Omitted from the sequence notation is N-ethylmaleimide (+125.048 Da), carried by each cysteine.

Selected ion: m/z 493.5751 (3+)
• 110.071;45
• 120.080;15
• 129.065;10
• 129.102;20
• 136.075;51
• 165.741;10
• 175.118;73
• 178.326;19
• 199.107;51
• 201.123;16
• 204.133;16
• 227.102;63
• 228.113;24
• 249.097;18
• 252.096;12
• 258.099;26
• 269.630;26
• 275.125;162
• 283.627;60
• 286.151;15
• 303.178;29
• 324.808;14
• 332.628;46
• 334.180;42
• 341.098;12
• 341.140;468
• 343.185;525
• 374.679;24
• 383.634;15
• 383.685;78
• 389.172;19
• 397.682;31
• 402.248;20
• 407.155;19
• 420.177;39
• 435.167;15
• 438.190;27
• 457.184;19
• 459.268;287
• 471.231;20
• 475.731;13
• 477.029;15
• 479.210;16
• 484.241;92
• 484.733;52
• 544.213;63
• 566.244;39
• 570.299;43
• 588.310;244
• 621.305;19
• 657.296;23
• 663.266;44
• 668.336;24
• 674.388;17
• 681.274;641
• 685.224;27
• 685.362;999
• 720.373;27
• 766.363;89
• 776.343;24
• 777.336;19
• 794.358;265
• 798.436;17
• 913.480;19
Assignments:
  685.36 y6
  681.27 b5
  343.19 y6++
  341.14 b5++
  459.27 y4
  794.36 b6
  588.31 y5
  275.13 b2
  766.36 a6
  175.12 y1
  544.21 HYQD internal
  227.10 PE internal
  283.63 b4++
  136.08 immonium Y
  199.11 PE-CO internal
  332.63 b5-NH3++
  110.07 immonium H
  663.27 b5-H2O
  570.30 y5-H2O
  334.18 y6-H2O++
  420.18 b3-H2O
  566.24 b4
  397.68 b6++
  303.18 y2
  438.19 b3
  668.34 y6-NH3
  776.34 b6-H2O
  402.25 y3
  913.48 y8
  777.34 b6-NH3
  389.17 b6-NH3++
  407.16 YQD internal
  286.15 y2-NH3
Possible peptides:
1. HHYQDLPEGVQR, 0.99
Elemental formula: C64H95N21O20; Calculated mass: 1477.7062 Da; Bond coverage: 10 of 11; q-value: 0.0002; Residues whose order the peaks leave open: none

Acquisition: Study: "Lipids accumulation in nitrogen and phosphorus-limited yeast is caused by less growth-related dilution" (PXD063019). The study's record names Yarrowia lipolytica and Rhodotorula toruloides. Recorded for this sample: strain: IFO0880; material: cells; method: label-free data-dependent acquisition, Orbitrap Fusion Lumos. Protease: trypsin. Precursors were fragmented using HCD.